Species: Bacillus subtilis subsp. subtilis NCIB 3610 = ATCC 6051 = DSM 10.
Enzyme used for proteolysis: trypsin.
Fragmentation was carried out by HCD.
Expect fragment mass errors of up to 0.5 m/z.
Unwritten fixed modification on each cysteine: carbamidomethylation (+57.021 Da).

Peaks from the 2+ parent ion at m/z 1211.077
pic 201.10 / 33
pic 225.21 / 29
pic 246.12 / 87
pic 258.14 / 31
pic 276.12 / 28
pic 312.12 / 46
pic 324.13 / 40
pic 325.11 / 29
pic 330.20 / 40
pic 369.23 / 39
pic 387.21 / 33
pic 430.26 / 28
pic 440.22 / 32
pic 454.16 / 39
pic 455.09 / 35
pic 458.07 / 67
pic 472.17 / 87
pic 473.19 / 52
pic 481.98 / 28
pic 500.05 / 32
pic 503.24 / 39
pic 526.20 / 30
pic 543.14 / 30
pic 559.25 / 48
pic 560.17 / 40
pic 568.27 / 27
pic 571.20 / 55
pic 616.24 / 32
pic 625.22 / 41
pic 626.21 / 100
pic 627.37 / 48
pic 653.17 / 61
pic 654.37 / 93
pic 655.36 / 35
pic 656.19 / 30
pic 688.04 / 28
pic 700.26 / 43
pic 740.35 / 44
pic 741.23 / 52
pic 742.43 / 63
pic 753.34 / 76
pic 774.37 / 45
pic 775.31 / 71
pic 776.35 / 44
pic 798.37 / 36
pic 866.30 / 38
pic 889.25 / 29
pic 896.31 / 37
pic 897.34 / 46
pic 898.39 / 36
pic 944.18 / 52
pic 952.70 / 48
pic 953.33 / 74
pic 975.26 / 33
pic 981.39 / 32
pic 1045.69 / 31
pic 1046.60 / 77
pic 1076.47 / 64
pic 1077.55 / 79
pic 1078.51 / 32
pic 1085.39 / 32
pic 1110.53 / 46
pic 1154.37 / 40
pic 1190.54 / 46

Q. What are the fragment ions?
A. 276.12 [y_2]; 503.24 [y_4]; 616.24 [y_5]; 753.34 [y_6]; 866.30 [y_7]; 981.39 [y_8]; 1110.53 [y_9]; 1046.60 [y_18(2+)]; 201.10 [b_2]; 330.20 [b_3]; 387.21 [b_4]; 458.07 [b_5]; 571.20 [b_6]; 700.26 [b_7]; 312.12 [b_3-H2O]; 430.26 [a_5]

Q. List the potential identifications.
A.
* AEEGALEFSVDYEDIHLNIEK 0.99

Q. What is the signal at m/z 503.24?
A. The peak at m/z 503.24 belongs to y_4, i.e. the last 4 residues (NIEK), charge 1+.

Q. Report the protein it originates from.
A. Argininosuccinate lyase (argH, O34858), residues 70 to 90.

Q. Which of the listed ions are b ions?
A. b2, b3, b4, b5, b6 and b7.

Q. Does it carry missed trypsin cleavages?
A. None were missed.